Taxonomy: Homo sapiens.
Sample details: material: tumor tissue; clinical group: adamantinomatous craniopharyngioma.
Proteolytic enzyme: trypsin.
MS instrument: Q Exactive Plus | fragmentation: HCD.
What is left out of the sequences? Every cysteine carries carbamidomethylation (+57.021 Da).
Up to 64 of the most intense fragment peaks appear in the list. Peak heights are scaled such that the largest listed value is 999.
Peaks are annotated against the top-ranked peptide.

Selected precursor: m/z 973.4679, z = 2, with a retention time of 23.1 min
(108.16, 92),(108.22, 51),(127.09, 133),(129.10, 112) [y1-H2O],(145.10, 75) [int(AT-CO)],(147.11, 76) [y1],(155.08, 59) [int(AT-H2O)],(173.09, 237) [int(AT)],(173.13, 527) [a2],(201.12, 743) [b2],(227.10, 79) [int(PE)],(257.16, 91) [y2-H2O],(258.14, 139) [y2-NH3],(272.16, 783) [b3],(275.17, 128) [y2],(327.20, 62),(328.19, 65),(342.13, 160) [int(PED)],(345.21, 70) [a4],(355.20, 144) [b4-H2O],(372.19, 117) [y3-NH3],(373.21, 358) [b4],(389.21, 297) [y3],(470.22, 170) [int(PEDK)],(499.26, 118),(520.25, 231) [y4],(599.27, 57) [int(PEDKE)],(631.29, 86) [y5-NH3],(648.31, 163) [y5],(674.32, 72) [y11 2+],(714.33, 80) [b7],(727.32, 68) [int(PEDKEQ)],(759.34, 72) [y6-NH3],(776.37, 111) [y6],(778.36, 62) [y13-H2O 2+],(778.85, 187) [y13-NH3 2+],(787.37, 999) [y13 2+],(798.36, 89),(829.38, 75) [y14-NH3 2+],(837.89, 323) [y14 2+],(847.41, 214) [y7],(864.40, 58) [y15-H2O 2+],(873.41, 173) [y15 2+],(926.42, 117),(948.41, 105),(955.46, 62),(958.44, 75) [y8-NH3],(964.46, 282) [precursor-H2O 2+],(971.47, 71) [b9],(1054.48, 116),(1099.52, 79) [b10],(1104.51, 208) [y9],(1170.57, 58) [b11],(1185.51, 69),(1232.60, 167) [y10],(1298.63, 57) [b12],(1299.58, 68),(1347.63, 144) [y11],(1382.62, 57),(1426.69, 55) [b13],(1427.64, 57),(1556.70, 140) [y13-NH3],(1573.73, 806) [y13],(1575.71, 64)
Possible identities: {"SLATPEDKEQAQQMNQK": "99%"}
Modified residues: none
Precursor mass error: +0.1 ppm
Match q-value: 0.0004
Cleavage: one end was not made by the enzyme